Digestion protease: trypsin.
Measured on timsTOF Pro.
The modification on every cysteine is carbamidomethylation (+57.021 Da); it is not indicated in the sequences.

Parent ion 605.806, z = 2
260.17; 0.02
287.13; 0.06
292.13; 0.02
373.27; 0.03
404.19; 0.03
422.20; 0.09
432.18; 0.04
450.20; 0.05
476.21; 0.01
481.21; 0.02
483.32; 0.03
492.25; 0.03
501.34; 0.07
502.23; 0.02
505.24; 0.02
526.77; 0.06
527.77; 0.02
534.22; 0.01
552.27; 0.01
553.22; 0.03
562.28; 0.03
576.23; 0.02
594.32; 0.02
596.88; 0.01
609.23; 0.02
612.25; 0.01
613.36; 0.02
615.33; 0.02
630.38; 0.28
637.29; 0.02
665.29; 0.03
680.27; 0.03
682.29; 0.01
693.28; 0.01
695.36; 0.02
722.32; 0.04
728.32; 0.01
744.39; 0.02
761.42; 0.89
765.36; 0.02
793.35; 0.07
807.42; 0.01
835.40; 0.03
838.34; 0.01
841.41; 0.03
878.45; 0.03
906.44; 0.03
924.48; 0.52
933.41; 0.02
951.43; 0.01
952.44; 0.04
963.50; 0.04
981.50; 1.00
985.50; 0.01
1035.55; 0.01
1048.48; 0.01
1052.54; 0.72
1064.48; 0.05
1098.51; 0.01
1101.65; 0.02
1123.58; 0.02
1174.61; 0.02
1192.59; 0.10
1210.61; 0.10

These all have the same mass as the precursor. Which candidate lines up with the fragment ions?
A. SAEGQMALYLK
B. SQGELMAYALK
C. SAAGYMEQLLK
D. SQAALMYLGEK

Which one? C, SAAGYMEQLLK. Tally of matched b and y ions: 5 for A, 3 for B, 14 for C and 6 for D.

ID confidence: 99%
Annotated peaks: 287.13 b(4); 292.13 int AGY; 373.27 y(3); 422.20 a(5); 432.18 b(5)-H2O; 450.20 b(5); 501.34 y(4); 502.23 int MEQL; 526.77 y(9)^2; 562.28 y(10)^2; 613.36 y(5)-NH3; 630.38 y(5); 744.39 y(6)-NH3; 761.42 y(6); 838.34 b(8); 924.48 y(7); 933.41 b(9)-H2O; 951.43 b(9); 963.50 y(8)-H2O; 981.50 y(8); 1052.54 y(9); 1123.58 y(10); 1210.61 precursor